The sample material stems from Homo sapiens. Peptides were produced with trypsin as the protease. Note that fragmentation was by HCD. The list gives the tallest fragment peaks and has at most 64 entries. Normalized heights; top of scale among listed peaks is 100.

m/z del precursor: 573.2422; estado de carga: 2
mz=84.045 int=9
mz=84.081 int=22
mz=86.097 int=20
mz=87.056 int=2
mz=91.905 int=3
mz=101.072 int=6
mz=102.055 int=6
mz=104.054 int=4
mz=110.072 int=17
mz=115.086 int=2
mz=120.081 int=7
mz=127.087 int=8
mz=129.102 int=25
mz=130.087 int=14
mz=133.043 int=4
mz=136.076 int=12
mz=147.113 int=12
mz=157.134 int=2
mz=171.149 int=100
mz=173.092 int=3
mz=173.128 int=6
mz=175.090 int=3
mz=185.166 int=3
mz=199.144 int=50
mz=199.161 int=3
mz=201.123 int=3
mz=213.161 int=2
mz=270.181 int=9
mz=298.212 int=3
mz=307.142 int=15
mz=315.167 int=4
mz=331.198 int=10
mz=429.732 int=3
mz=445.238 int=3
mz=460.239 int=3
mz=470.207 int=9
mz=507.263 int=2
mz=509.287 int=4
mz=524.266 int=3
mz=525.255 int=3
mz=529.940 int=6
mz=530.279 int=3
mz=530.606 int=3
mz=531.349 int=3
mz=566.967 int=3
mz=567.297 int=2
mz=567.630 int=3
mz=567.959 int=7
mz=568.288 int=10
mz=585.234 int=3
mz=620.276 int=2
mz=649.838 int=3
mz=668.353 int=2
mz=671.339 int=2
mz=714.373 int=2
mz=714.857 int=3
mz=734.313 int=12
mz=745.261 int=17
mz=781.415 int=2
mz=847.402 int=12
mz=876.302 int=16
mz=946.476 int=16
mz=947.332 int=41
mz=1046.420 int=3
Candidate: VVAMC(+57.02)DYC(+57.02)K (99%)
Calculated mass: 1144.4715 Da
Precursor mass error: -1.5 ppm
Matched intensity: 60%
Cleavages seen: 8 of 8
Measured neutral mass: 1144.470 Da
Order taken from the database: none
Peak labels:
84.081  Imm-K-NH3
104.054  Imm-M
129.102  y1-H2O
130.087  y1-NH3
133.043  Imm-C(cam)
136.076  Imm-Y
147.113  y1
171.149  a2
199.144  b2
270.181  b3
307.142  y2
470.207  y3
585.234  y4
745.261  y5
876.302  y6
947.332  y7
1046.420  y8